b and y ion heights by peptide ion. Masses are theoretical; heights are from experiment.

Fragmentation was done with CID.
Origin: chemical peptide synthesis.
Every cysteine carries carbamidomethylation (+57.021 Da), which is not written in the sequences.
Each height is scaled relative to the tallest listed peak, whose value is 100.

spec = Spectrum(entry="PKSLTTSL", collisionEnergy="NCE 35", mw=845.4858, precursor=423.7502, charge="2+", x=[219.134, 628.366, 715.398, 527.319, 358.203, 226.155, 320.182, 132.102, 621.345, 749.440, 313.187, 314.687, 375.224, 534.313], int=[100, 87, 61, 48, 41, 38, 28, 21, 21, 20, 12, 5, 4, 3], annotation=["y2", "b6", "b7", "b5", "b7²⁺", "b2", "y3", "y1", "y6", "y7", "b3", "b6²⁺", "y7²⁺", "y5"])

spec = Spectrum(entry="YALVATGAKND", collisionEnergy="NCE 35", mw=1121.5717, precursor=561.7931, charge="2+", x=[676.366, 605.289, 447.220, 504.241, 775.394, 875.499, 348.192, 495.274, 518.297, 888.479, 235.108, 747.404, 619.345, 376.183, 248.088, 480.261, 303.148, 444.743, 438.253, 989.541, 959.516], int=[100, 61, 42, 42, 38, 38, 34, 34, 34, 32, 24, 21, 18, 16, 15, 11, 9, 9, 5, 5, 2], annotation=["b7", "y6", "y4", "y5", "y8", "b9", "b3", "b10²⁺", "b5", "y9", "b2", "b8", "b6", "y3", "y2", "y10²⁺", "y6²⁺", "y9²⁺", "b9²⁺", "b10", "y10"])

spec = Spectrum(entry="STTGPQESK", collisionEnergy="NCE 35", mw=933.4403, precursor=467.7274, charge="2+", x=[373.688, 746.368, 645.320, 588.299, 189.087, 234.145, 424.211, 363.187, 701.310, 347.156, 294.653, 788.342, 572.267, 147.113, 444.209, 290.135, 491.246], int=[100, 96, 59, 28, 27, 15, 10, 8, 8, 7, 6, 6, 5, 4, 3, 2, 2], annotation=["y7²⁺", "y7", "y6", "y5", "b2", "y2", "y8²⁺", "y3", "b7", "b4", "y5²⁺", "b8", "b6", "y1", "b5", "b3", "y4"])